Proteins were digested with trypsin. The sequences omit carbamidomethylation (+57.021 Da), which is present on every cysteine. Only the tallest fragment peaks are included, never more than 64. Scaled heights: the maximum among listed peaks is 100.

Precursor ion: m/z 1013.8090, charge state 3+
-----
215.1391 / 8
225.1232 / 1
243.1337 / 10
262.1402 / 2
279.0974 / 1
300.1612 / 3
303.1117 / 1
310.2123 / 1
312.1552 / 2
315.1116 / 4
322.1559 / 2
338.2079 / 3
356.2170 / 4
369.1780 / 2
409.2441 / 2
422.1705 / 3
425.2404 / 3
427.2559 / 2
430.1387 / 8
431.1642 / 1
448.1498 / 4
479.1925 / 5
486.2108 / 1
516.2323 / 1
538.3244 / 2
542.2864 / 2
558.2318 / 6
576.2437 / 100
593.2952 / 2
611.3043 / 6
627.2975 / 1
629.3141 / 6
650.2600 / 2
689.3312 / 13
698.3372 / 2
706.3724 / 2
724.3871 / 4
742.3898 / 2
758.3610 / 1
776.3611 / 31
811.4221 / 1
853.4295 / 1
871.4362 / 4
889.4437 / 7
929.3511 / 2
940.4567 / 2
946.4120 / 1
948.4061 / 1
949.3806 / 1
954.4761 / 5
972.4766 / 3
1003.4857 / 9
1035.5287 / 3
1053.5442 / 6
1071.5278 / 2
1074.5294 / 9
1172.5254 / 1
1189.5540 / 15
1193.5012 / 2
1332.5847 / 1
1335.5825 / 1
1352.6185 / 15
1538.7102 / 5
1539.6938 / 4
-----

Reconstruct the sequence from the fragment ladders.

Precursor neutral mass is 3038.405 Da (m/z 1013.8090, charge state 3+).

y series (read from the C-terminus; start 19.018, water plus a proton):
y2 262.1402: +243.1224 = possibly D + K, or R + S
y3 422.1705: +160.0303 = C(+57.02)
y4 479.1925: +57.0220 = G
y5 576.2437: +97.0512 = P
y6 689.3312: +113.0875 = L/I
y7 776.3611: +87.0299 = S
y8 889.4437: +113.0826 = L/I
y9 1003.4857: +114.0420 = N
y10 1074.5294: +71.0437 = A
y11 1189.5540: +115.0246 = D
y12 1352.6185: +163.0645 = Y
y13 1538.7102: +186.0917 = W
From the final y ion to the full peptide (MH+): 1500.70 = a gap that this step does not resolve

b ions: N-terminus first, starting mass one proton (1.007):
b2 243.1337: +242.1264 = possibly E + L/I, or K + N
b3 356.2170: +113.0833 = L/I
b4 427.2559: +71.0389 = A
b5 542.2864: +115.0305 = D
b6 629.3141: +87.0277 = S
b7 742.3898: +113.0757 = L/I
b8 871.4362: +129.0464 = E
b9 972.4766: +101.0404 = T

b 972.4766 plus y 1538.7102 differs from the neutral mass plus two protons by 529.23 = a gap that this step does not resolve

So far the sequence reads <gap 242.1264>LADSLET<gap 529.23>WYDANLSLPGC<gap 243.1224>, with masses in place of the unread parts. I and L are not distinguished.

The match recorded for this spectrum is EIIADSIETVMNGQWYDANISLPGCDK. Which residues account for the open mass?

242.1264: EI, 242.127 by calculation
529.23: VMNGQ, 529.232 by calculation
243.1224: DK, 243.122 by calculation
The whole peptide comes to 3038.400 Da, against 3038.405 measured.

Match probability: 99%
Ions assigned: [(262.14, "y2"), (422.17, "y3"), (479.19, "y4"), (576.24, "y5"), (689.33, "y6"), (776.36, "y7"), (889.44, "y8"), (1003.49, "y9"), (1074.53, "y10"), (1189.55, "y11"), (1352.62, "y12"), (1538.71, "y13"), (243.13, "b2"), (356.22, "b3"), (427.26, "b4"), (542.29, "b5"), (629.31, "b6"), (742.39, "b7"), (871.44, "b8"), (972.48, "b9"), (558.23, "y5-H2O"), (758.36, "y7-H2O"), (1172.53, "y11-NH3"), (1335.58, "y12-NH3"), (225.12, "b2-H2O"), (338.21, "b3-H2O"), (409.24, "b4-H2O"), (611.30, "b6-H2O"), (724.39, "b7-H2O"), (853.43, "b8-H2O"), (954.48, "b9-H2O"), (1053.54, "b10-H2O"), (215.14, "a2"), (279.10, "internal-YD"), (303.11, "internal-MNG"), (315.11, "internal-PGC"), (430.14, "internal-PGCD"), (486.21, "internal-NGQW")]